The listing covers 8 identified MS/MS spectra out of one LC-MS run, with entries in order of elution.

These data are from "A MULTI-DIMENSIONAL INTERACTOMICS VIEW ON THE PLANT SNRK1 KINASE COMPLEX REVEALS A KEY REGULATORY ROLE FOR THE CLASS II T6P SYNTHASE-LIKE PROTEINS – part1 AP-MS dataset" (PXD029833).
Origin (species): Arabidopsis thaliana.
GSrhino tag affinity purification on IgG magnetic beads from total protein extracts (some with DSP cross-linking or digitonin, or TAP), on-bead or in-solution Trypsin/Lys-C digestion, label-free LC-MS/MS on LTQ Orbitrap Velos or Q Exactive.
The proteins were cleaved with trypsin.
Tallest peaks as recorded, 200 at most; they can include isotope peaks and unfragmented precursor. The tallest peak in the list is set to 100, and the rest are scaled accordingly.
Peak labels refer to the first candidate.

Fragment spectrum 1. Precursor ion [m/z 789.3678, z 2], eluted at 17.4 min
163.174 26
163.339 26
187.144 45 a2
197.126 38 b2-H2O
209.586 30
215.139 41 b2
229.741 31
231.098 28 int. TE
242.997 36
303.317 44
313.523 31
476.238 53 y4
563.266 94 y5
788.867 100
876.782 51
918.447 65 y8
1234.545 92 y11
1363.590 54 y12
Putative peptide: ITEDSNQNLSAEEK
How sure: 0.90
Modifications: none | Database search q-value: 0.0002 | Observed mass: 1576.721 Da

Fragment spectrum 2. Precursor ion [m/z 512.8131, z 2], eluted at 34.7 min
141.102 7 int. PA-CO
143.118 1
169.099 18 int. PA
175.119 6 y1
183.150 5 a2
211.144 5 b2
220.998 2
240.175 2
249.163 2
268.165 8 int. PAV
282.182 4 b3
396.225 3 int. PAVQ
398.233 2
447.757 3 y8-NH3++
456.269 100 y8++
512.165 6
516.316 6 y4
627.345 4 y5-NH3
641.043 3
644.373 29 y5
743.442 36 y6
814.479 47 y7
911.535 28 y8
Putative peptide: IPAVQELVR
How sure: 0.99
Modifications: none | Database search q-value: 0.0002 | Observed mass: 1023.612 Da

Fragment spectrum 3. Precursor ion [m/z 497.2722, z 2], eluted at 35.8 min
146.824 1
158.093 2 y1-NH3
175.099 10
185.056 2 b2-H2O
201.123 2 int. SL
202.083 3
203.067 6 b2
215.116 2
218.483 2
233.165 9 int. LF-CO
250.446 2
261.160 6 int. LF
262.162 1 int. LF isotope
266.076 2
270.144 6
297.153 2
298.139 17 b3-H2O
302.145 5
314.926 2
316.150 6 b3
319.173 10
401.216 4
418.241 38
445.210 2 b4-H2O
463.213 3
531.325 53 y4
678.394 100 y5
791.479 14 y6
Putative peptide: DSLFEVKR
How sure: 0.90
Modifications: none | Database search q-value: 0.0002 | Observed mass: 992.530 Da

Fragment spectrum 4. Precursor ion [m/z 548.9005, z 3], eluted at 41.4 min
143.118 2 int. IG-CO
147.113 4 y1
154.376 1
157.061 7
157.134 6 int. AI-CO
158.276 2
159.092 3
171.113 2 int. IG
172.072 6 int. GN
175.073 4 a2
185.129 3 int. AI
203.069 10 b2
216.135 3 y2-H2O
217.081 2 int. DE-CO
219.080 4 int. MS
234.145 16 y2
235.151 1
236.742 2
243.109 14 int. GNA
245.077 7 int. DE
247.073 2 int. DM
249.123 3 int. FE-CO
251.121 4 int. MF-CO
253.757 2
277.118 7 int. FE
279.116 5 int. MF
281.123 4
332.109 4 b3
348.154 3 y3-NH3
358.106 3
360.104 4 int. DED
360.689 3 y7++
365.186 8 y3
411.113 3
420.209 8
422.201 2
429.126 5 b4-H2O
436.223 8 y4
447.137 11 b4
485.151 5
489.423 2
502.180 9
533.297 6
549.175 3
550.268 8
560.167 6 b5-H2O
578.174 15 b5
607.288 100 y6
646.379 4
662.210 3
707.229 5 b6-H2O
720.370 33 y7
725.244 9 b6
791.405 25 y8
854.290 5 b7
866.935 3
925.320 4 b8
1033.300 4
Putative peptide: SDEDMFEAIGNAMSK
How sure: 0.99
Modifications: none | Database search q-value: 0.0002 | Observed mass: 1643.680 Da

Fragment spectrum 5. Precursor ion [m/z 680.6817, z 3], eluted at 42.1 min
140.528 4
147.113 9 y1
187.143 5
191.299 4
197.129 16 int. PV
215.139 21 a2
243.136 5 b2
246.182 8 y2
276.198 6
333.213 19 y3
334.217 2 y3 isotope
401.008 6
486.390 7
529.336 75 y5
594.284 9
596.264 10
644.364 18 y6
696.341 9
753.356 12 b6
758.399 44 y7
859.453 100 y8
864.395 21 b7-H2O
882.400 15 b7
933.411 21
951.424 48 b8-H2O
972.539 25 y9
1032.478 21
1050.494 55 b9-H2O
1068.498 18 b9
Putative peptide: ELMEHLESVLTNDPVSVK
How sure: 0.99
Modifications: none | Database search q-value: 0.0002 | Observed mass: 2039.023 Da

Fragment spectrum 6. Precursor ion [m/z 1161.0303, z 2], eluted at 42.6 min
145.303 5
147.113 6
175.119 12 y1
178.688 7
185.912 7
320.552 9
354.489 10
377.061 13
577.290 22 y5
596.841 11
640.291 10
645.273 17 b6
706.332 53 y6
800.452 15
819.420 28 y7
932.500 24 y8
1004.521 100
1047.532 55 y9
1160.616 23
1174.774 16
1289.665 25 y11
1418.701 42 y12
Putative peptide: LSADEEEEEELDLIETDVSR
How sure: 0.90
Modifications: none | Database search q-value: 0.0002 | Observed mass: 2320.046 Da

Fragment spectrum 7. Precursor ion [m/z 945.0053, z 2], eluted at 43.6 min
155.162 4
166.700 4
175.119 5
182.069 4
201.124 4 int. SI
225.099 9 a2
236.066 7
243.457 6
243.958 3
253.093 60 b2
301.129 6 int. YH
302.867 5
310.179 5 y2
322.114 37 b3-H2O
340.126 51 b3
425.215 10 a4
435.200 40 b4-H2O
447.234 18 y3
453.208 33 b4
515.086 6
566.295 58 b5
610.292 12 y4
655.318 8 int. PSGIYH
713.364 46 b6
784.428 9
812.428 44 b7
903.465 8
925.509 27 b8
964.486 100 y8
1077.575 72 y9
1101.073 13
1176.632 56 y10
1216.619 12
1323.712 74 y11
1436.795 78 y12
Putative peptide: DHSILFVLPSGIYHYK
How sure: 0.99
Modifications: none | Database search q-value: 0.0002 | Observed mass: 1887.996 Da

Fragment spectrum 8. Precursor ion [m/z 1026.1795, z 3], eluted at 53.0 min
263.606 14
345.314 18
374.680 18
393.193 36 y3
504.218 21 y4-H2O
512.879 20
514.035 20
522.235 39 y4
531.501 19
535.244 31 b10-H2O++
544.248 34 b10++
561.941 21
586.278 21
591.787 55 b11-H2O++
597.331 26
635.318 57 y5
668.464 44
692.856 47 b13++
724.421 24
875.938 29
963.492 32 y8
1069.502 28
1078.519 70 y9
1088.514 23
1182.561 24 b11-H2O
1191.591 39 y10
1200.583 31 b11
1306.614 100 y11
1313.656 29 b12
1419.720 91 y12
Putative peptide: SHGMAPLYETLIASSVLDLDQSLLESMR
How sure: 0.90
Modifications: none | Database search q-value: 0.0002 | Observed mass: 3075.517 Da